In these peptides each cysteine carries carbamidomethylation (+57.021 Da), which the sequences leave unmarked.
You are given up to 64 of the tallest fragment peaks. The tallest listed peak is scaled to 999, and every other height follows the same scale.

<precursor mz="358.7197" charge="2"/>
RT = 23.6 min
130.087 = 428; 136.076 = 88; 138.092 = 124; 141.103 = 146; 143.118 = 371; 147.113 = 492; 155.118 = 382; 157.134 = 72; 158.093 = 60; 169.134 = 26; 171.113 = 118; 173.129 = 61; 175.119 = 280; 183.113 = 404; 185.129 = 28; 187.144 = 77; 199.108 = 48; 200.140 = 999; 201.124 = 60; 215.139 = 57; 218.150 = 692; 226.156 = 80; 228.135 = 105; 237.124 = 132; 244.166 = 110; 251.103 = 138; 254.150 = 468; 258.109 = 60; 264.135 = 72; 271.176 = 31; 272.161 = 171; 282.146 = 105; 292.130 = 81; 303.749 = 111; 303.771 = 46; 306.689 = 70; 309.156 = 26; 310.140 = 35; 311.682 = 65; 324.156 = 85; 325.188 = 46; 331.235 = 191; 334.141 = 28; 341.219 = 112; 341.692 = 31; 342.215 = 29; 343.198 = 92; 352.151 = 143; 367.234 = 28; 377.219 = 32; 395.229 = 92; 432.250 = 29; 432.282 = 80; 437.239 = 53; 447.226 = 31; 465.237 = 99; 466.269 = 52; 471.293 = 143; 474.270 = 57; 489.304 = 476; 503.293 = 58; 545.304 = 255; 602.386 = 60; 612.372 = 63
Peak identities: {"y(1)": 147.11, "y(2)": 218.15, "y(3)": 331.24, "y(4)": 432.28, "y(5)": 489.30, "y(6)": 602.39, "b(2)": 228.14, "y(1)-NH3": 130.09, "y(2)-NH3": 201.12, "y(5)-H2O": 471.29, "a(2)": 200.14, "int LG-CO": 143.12, "int IA-CO": 157.13, "int LG": 171.11, "int IA": 185.13, "int TI-CO": 187.14, "int TI": 215.14, "int LGT-H2O": 254.15, "int LGT": 272.16, "int GTIA": 343.20}
First choice: NLGTIAK, near certain
Modifications: none
Formula: C31H57N9O10
Calculated mass: 715.4228 Da
Precursor mass error: +2.8 ppm
Cleavages seen: 6 of 6
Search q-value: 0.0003
Measured neutral mass: 715.425 Da
Residues whose order the peaks leave open: none

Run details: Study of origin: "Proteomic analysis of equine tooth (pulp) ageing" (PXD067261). The sample comes from Equus caballus. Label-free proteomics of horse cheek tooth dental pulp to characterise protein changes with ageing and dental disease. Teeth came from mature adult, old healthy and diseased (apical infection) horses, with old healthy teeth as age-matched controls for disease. Sample conditions: material: dental pulp of cheek tooth; extract: guanidine hydrochloride extract. Protease: trypsin. Instrument for these spectra: Q Exactive HF.